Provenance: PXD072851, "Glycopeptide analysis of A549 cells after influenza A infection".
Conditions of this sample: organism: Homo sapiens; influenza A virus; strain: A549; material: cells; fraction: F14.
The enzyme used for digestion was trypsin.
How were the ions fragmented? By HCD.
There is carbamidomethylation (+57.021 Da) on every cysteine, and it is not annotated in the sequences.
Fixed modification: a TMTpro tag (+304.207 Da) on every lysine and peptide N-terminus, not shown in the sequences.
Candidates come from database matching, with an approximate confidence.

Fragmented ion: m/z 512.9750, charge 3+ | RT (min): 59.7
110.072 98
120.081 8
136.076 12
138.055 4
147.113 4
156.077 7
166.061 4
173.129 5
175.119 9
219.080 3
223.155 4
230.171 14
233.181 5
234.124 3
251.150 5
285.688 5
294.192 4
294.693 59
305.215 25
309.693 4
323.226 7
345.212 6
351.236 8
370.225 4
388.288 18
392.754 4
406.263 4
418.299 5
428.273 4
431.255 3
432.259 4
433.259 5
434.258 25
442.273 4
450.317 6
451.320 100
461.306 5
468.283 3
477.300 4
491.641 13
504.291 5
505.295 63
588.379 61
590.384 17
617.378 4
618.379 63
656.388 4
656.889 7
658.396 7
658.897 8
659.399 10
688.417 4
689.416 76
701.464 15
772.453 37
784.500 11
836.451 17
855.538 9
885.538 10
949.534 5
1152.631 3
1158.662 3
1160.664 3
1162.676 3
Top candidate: EAIAM[+15.9949]LHK, 0.99
PTMs: oxidation on M5 | Calculated mass: 1535.8991 Da | Precursor mass error: +2.7 ppm | Share of listed intensity explained: 76% | Protein's organism: Homo sapiens | Precursor neutral mass: 1535.903 Da
Fragment matches:
110.072 98 imm. H
120.081 8 n/a
136.076 12 n/a
138.055 4 n/a
147.113 4 n/a
156.077 7 n/a
166.061 4 n/a
173.129 5 n/a
175.119 9 n/a
219.080 3 internal AM[+15.9949]
223.155 4 internal LH-CO
230.171 14 n/a
233.181 5 n/a
234.124 3 n/a
251.150 5 internal LH
285.688 5 n/a
294.192 4 n/a
294.693 59 y2^2
305.215 25 whole tag
309.693 4 n/a
323.226 7 n/a
345.212 6 n/a
351.236 8 y3^2
370.225 4 n/a
388.288 18 n/a
392.754 4 n/a
406.263 4 a1
418.299 5 n/a
428.273 4 n/a
431.255 3 n/a
432.259 4 n/a
433.259 5 n/a
434.258 25 b1
442.273 4 n/a
450.317 6 n/a
451.320 100 y1
461.306 5 n/a
468.283 3 n/a
477.300 4 a2
491.641 13 precursor-CH4SO^3
504.291 5 n/a
505.295 63 b2
588.379 61 y2
590.384 17 a3
617.378 4 n/a
618.379 63 b3
656.388 4 n/a
656.889 7 n/a
658.396 7 n/a
658.897 8 n/a
659.399 10 n/a
688.417 4 n/a
689.416 76 b4
701.464 15 y3
772.453 37 b5-CH4SO
784.500 11 y4-CH4SO
836.451 17 b5
855.538 9 y5-CH4SO
885.538 10 b6-CH4SO
949.534 5 b6
1152.631 3 n/a
1158.662 3 n/a
1160.664 3 n/a
1162.676 3 n/a